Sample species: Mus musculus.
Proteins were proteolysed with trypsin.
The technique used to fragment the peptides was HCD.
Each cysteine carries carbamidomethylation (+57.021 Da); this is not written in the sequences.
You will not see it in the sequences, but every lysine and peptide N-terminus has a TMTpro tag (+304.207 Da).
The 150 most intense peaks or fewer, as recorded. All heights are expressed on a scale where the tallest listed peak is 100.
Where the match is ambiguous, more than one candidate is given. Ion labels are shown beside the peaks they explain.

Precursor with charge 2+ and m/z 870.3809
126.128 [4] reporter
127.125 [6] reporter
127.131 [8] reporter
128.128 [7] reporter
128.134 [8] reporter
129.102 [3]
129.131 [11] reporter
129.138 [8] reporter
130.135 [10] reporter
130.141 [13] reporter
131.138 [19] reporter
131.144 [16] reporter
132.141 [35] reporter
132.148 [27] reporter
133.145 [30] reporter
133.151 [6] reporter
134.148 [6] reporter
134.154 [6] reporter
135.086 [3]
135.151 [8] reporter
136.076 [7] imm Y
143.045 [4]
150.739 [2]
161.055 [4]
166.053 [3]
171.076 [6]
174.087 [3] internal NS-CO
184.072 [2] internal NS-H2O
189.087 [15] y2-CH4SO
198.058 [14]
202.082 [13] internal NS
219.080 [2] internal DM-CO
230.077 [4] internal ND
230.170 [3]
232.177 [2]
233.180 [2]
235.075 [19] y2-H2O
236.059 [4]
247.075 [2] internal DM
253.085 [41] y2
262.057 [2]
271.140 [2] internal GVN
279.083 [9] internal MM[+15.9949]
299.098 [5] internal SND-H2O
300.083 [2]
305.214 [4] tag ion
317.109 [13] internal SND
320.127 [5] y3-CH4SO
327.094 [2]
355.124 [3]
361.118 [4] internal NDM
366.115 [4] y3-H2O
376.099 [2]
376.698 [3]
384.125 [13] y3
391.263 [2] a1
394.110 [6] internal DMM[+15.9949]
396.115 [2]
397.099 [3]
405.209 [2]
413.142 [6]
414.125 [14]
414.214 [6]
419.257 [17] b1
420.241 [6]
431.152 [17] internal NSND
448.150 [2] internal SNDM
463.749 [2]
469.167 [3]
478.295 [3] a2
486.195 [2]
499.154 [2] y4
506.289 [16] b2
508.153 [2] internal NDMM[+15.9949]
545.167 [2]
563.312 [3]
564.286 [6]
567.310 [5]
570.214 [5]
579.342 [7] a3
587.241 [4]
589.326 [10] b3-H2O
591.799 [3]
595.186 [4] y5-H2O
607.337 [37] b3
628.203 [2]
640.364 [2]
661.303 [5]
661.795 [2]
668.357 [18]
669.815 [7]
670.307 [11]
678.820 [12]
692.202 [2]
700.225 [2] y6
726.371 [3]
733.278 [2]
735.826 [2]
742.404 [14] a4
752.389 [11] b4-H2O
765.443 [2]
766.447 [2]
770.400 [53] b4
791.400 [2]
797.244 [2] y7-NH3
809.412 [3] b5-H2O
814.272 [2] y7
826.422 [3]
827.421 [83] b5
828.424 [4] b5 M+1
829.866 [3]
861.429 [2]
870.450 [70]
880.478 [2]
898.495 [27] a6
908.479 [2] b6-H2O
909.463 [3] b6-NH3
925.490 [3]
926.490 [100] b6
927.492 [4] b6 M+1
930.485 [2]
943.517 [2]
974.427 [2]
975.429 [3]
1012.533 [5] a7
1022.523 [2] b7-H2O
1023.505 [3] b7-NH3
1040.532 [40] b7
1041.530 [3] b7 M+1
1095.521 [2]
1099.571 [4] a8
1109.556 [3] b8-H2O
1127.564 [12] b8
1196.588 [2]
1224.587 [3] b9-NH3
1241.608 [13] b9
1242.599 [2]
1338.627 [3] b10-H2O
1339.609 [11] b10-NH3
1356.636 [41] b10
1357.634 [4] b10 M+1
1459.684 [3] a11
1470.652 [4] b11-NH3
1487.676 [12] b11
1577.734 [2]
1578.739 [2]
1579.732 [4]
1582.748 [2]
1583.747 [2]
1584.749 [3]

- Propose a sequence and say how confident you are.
  #1 NSTYGVNSNDMM[+15.9949]S (prob. 99%)

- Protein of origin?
  Exportin-7 (Xpo7, Q9EPK7), residues 1075 to 1087.

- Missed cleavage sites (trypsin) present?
  No missed sites.